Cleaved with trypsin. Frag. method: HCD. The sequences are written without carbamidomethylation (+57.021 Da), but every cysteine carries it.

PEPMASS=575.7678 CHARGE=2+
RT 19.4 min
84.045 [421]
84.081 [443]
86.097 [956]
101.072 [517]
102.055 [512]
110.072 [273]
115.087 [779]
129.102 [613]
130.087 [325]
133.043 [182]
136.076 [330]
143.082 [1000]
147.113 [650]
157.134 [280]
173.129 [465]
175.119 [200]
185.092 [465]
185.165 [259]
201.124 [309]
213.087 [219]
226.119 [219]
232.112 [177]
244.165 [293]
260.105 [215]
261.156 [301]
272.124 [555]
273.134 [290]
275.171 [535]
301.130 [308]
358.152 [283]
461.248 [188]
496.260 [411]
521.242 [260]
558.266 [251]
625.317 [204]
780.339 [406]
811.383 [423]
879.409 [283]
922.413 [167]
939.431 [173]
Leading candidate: AAEVCVMENK
Certainty: 99%
Also possible: nothing close
Mass error: +4.5 ppm
Matched intensity: 44%
Bond coverage: 6 of 9
Residues the ladder does not order: C5-V6, M7-E8
What each peak is: 84.045 (imm E-H2O), 84.081 (imm K-NH3), 102.055 (imm E), 115.087 (a2), 129.102 (y1-H2O), 130.087 (y1-NH3), 133.043 (imm C(cam)), 143.082 (b2), 147.113 (y1), 261.156 (y2), 272.124 (b3), 521.242 (y4), 780.339 (y6), 879.409 (y7)